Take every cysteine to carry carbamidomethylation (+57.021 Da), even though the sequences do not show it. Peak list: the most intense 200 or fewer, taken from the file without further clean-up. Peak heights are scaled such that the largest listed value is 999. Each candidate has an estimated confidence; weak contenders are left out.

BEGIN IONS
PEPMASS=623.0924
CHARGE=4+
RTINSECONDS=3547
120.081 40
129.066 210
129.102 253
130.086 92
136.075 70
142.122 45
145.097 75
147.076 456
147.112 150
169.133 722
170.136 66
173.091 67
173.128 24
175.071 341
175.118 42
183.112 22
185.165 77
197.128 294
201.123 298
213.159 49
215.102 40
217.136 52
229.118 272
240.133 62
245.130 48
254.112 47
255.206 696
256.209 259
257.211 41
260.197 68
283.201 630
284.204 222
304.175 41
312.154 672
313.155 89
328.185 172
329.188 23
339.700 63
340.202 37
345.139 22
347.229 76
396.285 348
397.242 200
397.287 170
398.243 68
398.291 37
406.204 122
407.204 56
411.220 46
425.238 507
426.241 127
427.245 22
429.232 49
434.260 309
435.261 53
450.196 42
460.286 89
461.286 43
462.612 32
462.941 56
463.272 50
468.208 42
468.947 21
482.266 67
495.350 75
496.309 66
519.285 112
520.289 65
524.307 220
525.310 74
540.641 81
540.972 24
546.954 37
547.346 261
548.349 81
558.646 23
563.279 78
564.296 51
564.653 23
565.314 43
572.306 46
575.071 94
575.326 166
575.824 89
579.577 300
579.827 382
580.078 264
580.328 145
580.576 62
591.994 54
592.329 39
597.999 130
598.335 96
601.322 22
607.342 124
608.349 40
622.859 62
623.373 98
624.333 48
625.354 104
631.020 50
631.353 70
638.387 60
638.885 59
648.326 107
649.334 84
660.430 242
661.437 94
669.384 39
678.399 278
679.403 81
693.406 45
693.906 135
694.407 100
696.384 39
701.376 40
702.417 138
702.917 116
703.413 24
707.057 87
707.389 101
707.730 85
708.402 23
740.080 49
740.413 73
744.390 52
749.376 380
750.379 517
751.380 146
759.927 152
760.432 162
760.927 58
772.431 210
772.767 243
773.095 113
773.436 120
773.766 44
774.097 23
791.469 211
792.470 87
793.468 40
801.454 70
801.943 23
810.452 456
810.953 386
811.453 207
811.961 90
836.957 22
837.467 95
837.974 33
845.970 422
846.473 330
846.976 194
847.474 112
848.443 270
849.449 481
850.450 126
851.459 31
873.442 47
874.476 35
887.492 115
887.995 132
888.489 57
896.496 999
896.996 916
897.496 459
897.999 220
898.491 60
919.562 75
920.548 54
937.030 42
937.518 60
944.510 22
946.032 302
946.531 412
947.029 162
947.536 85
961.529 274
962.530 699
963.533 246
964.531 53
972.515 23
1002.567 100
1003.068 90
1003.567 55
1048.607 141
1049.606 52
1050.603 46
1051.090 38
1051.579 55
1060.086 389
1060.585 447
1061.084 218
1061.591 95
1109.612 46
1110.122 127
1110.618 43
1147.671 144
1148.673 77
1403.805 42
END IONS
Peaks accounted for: 147.112 y1, 260.197 y2, 347.229 y3, 434.260 y4, 547.346 y5, 660.430 y6, 791.469 y7, 919.562 y8, 460.286 y8++, 1048.607 y9, 1147.671 y10, 638.387 y11++, 702.417 y12++, 759.927 y13++, 810.452 y14++, 540.641 y14+++, 845.970 y15++, 896.496 y16++, 597.999 y16+++, 946.032 y17++, 631.020 y17+++, 1002.567 y18++, 1060.086 y19++, 707.057 y19+++, 1109.612 y20++, 740.080 y20+++, 772.431 y21+++, 579.577 y21++++, 175.071 b2, 129.102 y1-H2O, 130.086 y1-NH3, 693.406 y12-H2O++, 693.906 y12-NH3++, 801.943 y14-NH3++, 836.957 y15-H2O++, 837.467 y15-NH3++, 887.492 y16-H2O++, 937.030 y17-H2O++, 937.518 y17-NH3++, 1051.090 y19-H2O++, 1051.579 y19-NH3++, 254.112 b3-H2O, 468.208 b5-H2O, 147.076 a2, 312.154 PVD internal, 328.185 VDL internal, 345.139 TDQ internal, 425.238 PVDL internal, 429.232 DLVT internal, 524.307 PVDLV internal, 625.354 PVDLVT internal, 313.155 PVD internal 13C, 329.188 VDL internal 13C, 426.241 PVDL internal 13C, 427.245 PVDL internal 13C2, 435.261 y4 13C, 525.310 PVDLV internal 13C, 540.972 y14+++ 13C, 548.349 y5 13C, 579.827 y21++++ 13C, 580.078 y21++++ 13C2, 580.328 y21++++ 13C3, 598.335 y16+++ 13C, 631.353 y17+++ 13C, 638.885 y11++ 13C, 661.437 y6 13C, 694.407 y12-NH3++ 13C, 702.917 y12++ 13C, 703.413 y12++ 13C2, 707.389 y19+++ 13C, 707.730 y19+++ 13C2, 740.413 y20+++ 13C, 760.432 y13++ 13C, 760.927 y13++ 13C2, 772.767 y21+++ 13C, 773.095 y21+++ 13C2, 773.436 y21+++ 13C3, 792.470 y7 13C, 793.468 y7 13C2, 810.953 y14++ 13C, 811.453 y14++ 13C2, 811.961 y14++ 13C3, 837.974 y15-NH3++ 13C, 846.473 y15++ 13C, 846.976 y15++ 13C2, 847.474 y15++ 13C3, 887.995 y16-H2O++ 13C, 888.489 y16-H2O++ 13C2, 896.996 y16++ 13C, 897.496 y16++ 13C2, 897.999 y16++ 13C3, 946.531 y17++ 13C, 947.029 y17++ 13C2, 947.536 y17++ 13C3, 1003.068 y18++ 13C, 1003.567 y18++ 13C2, 1049.606 y9 13C, 1050.603 y9 13C2, 1060.585 y19++ 13C, 1061.084 y19++ 13C2, 1061.591 y19++ 13C3, 1148.673 y10 13C
Sequence: SSPVDLVTATDQKVEKMLISSIK
ID confidence: 99%
Calculated mass: 2488.3458 Da; Cleavages seen: 21 of 22; Source protein: Inositol monophosphatase 1 (IMPA1, P29218); Neutral mass: 2488.340 Da; Order not fixed by the main ion series: none

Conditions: Species: Homo sapiens. Protease for the digest: trypsin. Fragmented using HCD.